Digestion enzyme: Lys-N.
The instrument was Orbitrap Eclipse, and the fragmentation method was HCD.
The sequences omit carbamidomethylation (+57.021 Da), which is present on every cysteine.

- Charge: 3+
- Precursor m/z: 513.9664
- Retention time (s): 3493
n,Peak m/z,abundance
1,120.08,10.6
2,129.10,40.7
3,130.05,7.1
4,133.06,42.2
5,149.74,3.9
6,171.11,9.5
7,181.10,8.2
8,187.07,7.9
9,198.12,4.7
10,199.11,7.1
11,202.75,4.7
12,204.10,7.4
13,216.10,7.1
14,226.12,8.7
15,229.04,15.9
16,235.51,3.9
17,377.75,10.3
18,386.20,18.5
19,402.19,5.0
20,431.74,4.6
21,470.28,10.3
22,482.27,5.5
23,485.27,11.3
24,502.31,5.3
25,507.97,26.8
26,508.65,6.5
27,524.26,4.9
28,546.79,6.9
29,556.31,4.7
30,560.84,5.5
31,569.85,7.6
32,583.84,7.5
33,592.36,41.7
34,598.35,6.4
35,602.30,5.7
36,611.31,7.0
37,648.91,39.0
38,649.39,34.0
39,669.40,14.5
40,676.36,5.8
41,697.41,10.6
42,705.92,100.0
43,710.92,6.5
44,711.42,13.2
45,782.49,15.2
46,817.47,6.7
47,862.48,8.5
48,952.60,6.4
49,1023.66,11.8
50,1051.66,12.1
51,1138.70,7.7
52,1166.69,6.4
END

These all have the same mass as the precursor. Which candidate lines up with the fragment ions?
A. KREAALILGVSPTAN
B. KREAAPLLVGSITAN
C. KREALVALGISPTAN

Option A.

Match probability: 0.99
Peak assignments:
m/z 133.06: y1
m/z 204.10: y2
m/z 556.31: b5
m/z 669.40: b6
m/z 782.49: b7
m/z 952.60: b9
m/z 1051.66: b10
m/z 1138.70: b11
m/z 569.85: b11(2+)
m/z 187.07: y2-NH3
m/z 560.84: b11-H2O(2+)